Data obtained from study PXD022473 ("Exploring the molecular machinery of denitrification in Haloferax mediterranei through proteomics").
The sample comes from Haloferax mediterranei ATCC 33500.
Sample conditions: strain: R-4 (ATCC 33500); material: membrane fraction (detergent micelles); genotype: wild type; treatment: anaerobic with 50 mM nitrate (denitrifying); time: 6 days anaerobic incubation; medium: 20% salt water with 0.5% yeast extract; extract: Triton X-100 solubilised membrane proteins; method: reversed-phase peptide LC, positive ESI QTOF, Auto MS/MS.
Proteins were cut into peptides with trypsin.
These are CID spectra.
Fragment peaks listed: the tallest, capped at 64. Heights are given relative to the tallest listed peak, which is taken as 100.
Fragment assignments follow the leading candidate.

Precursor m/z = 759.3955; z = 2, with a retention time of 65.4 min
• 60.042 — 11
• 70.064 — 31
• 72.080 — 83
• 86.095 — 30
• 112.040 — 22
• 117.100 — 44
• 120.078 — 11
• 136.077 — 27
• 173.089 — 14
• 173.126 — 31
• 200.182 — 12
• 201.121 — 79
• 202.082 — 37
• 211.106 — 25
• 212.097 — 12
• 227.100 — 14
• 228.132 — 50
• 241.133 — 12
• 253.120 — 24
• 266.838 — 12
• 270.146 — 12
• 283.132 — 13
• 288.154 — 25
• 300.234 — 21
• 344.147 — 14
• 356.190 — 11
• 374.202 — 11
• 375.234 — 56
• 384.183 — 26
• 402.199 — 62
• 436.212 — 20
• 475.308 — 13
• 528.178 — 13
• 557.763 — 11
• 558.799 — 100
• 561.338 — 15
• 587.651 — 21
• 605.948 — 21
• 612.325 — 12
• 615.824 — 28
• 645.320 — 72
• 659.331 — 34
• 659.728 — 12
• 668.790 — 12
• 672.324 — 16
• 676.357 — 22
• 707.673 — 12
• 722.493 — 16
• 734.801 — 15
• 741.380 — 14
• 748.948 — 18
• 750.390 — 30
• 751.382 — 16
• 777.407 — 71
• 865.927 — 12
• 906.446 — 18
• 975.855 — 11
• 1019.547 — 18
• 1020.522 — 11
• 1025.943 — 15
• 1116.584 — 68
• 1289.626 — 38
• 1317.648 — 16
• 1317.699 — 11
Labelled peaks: 375.234 -> y3 +SLR, 561.338 -> y5 +SV, 676.357 -> y6 +D, 777.407 -> y7 +T, 906.446 -> y8 +E, 1019.547 -> y9 +L, 1116.584 -> y10 +P, 558.799 -> y10++, 615.824 -> y11++ +N, 1317.648 -> y12 +S, 659.331 -> y12++, 201.121 -> b2 +SL, 288.154 -> b3 +S, 402.199 -> b4 +N, 612.325 -> b6 +PL, 741.380 -> b7 +E, 270.146 -> b3-H2O, 384.183 -> b4-H2O, 173.126 -> a2, 374.202 -> a4, 750.390 -> precursor-H2O++, 202.082 -> internal SN, 70.064 -> imm. P, 72.080 -> imm. V, 86.095 -> imm. L/I
Candidates:
1. SLSNPLETDSVSLR, high
Molecular formula: C63H108N18O25
Theoretical neutral mass: 1516.7733 Da
Error: +2.1 ppm
Cleavages seen: 9 of 13
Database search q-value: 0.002